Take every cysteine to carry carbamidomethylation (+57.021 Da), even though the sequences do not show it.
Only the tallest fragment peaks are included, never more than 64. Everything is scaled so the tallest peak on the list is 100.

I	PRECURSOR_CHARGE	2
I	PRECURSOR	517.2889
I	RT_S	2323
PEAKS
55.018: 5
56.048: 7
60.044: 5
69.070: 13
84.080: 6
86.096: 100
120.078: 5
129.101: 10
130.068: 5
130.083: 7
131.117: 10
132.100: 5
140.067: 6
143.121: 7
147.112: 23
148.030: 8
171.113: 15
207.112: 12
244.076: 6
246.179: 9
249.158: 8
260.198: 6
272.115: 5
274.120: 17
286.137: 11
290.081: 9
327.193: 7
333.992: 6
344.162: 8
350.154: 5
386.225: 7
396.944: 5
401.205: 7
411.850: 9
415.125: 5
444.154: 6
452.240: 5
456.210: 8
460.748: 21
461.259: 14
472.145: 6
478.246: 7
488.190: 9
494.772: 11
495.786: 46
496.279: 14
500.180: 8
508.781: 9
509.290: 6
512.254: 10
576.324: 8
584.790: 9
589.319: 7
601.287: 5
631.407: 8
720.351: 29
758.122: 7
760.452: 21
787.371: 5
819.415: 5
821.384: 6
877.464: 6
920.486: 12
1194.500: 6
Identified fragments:
y1 +K	147.112
y2 +I	260.198
y5 +K(carb)SL	631.407
y6 +E	760.452
y7 +C	920.486
y7++	460.748
b2 +IC	274.120
y1-H2O	129.101
y1-NH3	130.083
y7-NH3++	452.240
p-NH3++	508.781
S immonium	60.044
K-NH3 immonium	84.080
L/I immonium	86.096
Best match: ICEK(carb)SLIK, 85% / something unlisted, 15%
Precursor mass error: -0.5 ppm
Intensity explained: 36%
Bond coverage: 5 of 7
Neutral mass: 1032.563 Da
Order not fixed by the main ion series: K4-L6

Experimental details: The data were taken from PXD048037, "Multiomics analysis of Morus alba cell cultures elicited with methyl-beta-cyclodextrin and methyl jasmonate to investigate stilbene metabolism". organism=Morus alba. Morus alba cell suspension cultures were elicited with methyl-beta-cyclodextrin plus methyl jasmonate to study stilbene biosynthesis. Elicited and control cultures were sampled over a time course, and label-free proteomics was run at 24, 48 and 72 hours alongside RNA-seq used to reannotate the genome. Experimental condition: material: suspension culture cells; extract: total protein, phenol extraction, tryptic digest. Digest: trypsin. Precursors were fragmented using CID; instrument: 6550 iFunnel Q-TOF LC/MS.